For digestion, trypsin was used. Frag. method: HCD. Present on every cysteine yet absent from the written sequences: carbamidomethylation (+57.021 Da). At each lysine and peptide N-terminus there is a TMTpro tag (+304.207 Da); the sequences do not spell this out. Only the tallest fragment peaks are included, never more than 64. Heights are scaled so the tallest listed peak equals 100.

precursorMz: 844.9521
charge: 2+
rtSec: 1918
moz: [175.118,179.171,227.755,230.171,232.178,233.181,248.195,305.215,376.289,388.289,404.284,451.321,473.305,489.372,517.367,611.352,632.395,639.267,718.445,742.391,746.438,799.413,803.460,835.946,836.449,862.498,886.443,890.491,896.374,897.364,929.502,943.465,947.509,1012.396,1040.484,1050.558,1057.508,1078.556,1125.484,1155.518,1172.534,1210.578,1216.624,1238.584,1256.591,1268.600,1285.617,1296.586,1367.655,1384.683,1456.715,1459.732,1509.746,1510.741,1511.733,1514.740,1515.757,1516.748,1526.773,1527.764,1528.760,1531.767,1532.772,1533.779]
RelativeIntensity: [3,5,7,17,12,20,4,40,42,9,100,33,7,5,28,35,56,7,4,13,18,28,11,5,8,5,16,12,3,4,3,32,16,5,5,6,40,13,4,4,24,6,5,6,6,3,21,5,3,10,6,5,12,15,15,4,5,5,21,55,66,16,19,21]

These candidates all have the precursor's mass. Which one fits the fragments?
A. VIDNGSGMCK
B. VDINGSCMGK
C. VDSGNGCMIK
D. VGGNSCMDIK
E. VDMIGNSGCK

Best fit: A
Looking at matched b and y ions, we get 18 for A, 12 for B, 5 for C, 5 for D and 6 for E.

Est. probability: 0.99
Interpreted peaks: 305.22 is intact tag, 376.29 is a1, 404.28 is b1, 451.32 is y1, 489.37 is a2, 517.37 is b2, 611.35 is y2, 632.40 is b3, 718.45 is a4, 742.39 is y3, 746.44 is b4, 799.41 is y4, 803.46 is b5, 835.95 is precursor-18^2, 836.45 is precursor-18^2 M+1, 862.50 is a6, 886.44 is y5, 890.49 is b6, 929.50 is b7-18, 943.47 is y6, 947.51 is b7, 1040.48 is y7-17, 1050.56 is a8, 1057.51 is y7, 1078.56 is b8, 1155.52 is y8-17, 1172.53 is y8, 1238.58 is b9, 1268.60 is y9-17, 1285.62 is y9